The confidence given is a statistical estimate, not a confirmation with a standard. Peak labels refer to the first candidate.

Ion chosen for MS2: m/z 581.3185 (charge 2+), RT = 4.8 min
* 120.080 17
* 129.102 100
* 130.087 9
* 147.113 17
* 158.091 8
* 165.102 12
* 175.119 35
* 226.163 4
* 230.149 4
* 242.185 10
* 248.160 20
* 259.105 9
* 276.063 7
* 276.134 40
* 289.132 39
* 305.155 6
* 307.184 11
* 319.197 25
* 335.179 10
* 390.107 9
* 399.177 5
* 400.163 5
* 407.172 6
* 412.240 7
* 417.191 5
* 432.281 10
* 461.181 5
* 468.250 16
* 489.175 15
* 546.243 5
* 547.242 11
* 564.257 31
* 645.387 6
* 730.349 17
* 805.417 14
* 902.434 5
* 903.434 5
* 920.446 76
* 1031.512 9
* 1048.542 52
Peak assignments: 147.113 (y1) | 248.160 (y2) | 319.197 (y3) | 432.281 (y4) | 645.387 (y6) | 805.417 (y7) | 920.446 (y8) | 1048.542 (y9) | 242.185 (b2) | 730.349 (b6) | 129.102 (y1-H2O) | 130.087 (y1-NH3) | 230.149 (y2-H2O) | 902.434 (y8-H2O) | 903.434 (y8-NH3) | 1031.512 (y9-NH3) | 276.063 (DC(+57.02) internal) | 390.107 (DC(+57.02)N internal) | 489.175 (DC(+57.02)NV internal)
Plausible peptides:
* LKDC(+57.02)NVIATK, probability 0.99
PTMs: carbamidomethylation on C4 | Precursor mass error: +0.1 ppm | Share of listed intensity explained: 59% | Bond coverage: 8 of 9

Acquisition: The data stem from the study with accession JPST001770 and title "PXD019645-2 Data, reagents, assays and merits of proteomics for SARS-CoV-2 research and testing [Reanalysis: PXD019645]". Protein cleavage by trypsin. Instrument of acquisition: Orbitrap Fusion Lumos.